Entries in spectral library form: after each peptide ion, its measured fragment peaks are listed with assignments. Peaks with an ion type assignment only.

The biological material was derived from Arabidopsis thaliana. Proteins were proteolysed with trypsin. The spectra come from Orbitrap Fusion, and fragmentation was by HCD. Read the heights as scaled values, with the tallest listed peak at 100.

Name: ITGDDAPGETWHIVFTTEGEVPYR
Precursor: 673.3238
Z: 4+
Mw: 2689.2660
peak_mz: [120.0803, 159.0760, 175.1186, 185.0916, 187.0709, 187.1436, 203.1025, 215.1386, 218.1207, 231.0970, 267.6558, 274.1037, 284.1241, 288.0825, 288.1202, 321.1553, 338.1821, 359.1202, 387.1883, 389.1301, 418.2087, 435.2347, 484.2030, 502.2148, 534.3029, 545.2561, 555.2422, 573.2511, 640.7793, 663.3456, 697.3220, 708.3089, 720.3666, 746.8561, 831.3992, 849.4084, 950.4564, 1051.5023, 1280.5571, 1492.7064]
I: [11, 6, 14, 4, 12, 16, 5, 16, 15, 4, 3, 5, 4, 10, 3, 3, 7, 4, 4, 8, 12, 100, 4, 5, 39, 6, 4, 9, 7, 15, 7, 9, 69, 6, 6, 25, 10, 3, 4, 3]
label: ["immonium F", "TG internal", "y1", "TT-H2O internal", "DA internal", "a2", "TT internal", "b2", "y3 2+", "ET internal", "y4 2+", "TGD internal", "DAP internal", "GDD internal", "GET internal", "y2-NH3", "y2", "GDDA internal", "b4", "TGDD internal", "y3-NH3", "y3", "b5-H2O", "b5", "y4", "a6", "b6-H2O", "b6", "b12 2+", "y5", "b13 2+", "PGETWH internal", "y6", "b14 2+", "y7-H2O", "y7", "y8", "y9", "b12", "b14"]
Estimated confidence: 99%

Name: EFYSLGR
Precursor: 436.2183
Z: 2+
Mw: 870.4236
peak_mz: [84.0443, 86.0965, 102.0546, 120.0806, 136.0755, 158.0925, 173.1281, 175.1189, 201.1226, 215.1134, 223.1056, 232.1403, 233.0928, 249.1229, 251.1018, 259.1081, 277.1186, 345.2238, 432.2570, 577.3100, 595.3204]
I: [6, 7, 4, 22, 100, 8, 5, 15, 4, 10, 5, 26, 5, 31, 8, 9, 5, 20, 86, 7, 62]
label: ["immonium E-H2O", "immonium L/I", "a1", "immonium F", "immonium Y", "y1-NH3", "SL-CO internal", "y1", "SL internal", "y2-NH3", "YS-CO internal", "y2", "YS-H2O internal", "a2", "YS internal", "b2-H2O", "b2", "y3", "y4", "y5-H2O", "y5"]
Estimated confidence: 99%